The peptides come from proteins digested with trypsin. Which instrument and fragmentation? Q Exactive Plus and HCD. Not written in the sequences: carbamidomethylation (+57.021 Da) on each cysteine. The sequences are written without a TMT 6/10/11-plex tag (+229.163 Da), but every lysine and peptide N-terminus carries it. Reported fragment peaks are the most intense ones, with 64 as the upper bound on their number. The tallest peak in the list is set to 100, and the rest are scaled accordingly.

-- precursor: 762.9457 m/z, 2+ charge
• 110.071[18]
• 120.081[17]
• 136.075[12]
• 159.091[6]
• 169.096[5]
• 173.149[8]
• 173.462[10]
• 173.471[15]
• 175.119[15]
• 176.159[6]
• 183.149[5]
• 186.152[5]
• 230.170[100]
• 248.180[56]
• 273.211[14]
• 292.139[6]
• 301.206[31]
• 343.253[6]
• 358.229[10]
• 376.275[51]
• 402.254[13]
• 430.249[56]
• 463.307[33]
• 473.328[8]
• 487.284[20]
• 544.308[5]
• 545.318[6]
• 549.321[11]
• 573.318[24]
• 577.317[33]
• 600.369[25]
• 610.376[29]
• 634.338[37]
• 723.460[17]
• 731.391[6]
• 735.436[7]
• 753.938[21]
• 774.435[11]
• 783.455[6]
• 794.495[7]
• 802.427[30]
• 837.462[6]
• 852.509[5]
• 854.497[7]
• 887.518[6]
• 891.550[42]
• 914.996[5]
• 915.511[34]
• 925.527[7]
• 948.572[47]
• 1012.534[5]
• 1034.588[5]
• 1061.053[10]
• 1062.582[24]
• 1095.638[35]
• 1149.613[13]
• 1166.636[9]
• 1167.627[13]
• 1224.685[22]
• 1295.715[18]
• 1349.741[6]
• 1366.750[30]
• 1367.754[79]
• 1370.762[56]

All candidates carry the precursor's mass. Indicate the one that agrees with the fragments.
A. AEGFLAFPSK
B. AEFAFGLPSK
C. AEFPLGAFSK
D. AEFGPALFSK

Answer D: AEFGPALFSK. Matched b and y fragment ions: 10 for A, 10 for B, 12 for C and 18 for D.

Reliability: almost certain
Identified fragments: 120.081 is F immonium | 169.096 is internal PA | 230.170 is cleaved tag | 273.211 is a1 | 301.206 is b1 | 376.275 is y1 | 402.254 is a2 | 430.249 is b2 | 463.307 is y2 | 549.321 is a3 | 577.317 is b3 | 610.376 is y3 | 634.338 is b4 | 723.460 is y4 | 731.391 is b5 | 753.938 is p-H2O^2+ | 774.435 is a6 | 794.495 is y5 | 802.427 is b6 | 887.518 is a7 | 891.550 is y6 | 915.511 is b7 | 948.572 is y7 | 1034.588 is a8 | 1062.582 is b8 | 1095.638 is y8 | 1149.613 is b9 | 1224.685 is y9